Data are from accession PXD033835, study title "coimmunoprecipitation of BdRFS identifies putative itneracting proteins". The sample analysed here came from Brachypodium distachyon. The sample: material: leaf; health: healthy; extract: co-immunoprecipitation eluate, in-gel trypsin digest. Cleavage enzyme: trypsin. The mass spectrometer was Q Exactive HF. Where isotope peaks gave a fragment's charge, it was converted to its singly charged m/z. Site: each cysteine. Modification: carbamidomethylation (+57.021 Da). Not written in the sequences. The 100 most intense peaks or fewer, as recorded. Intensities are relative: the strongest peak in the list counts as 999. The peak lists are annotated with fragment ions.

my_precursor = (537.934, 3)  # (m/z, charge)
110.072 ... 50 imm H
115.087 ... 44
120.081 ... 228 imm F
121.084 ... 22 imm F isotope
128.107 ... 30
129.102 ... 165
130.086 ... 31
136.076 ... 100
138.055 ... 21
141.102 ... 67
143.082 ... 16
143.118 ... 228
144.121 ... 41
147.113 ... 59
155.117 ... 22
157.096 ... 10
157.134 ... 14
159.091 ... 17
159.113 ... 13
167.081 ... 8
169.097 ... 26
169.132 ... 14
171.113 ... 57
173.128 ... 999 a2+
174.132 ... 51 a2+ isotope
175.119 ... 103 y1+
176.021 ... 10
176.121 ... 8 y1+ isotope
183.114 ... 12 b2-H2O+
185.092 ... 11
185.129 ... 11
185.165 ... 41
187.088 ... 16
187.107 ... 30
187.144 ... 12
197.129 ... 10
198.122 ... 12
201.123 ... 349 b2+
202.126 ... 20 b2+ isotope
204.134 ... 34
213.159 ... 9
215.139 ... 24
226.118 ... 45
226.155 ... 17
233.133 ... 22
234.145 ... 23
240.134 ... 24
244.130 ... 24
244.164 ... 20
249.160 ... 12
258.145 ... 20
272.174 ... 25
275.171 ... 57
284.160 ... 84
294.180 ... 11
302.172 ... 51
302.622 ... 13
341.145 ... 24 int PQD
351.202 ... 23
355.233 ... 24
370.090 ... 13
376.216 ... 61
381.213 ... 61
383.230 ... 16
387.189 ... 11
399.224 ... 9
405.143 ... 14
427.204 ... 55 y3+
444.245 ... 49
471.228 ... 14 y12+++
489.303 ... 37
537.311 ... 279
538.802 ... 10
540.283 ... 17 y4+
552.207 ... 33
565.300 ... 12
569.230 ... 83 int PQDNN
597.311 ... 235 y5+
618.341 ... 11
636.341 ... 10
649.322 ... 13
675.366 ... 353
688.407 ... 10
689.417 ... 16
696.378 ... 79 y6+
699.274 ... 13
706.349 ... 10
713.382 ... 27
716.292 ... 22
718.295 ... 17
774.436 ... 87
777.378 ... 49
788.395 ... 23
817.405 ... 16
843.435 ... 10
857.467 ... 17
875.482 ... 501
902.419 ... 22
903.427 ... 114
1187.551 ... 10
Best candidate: ISPQDNNFVGLHDR
Estimated confidence: confident
Calculated mass: 1610.7801 Da
Bonds covered: 6 of 13
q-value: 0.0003
Residues whose order the peaks leave open: I1-S2, P3-F8, H12-D13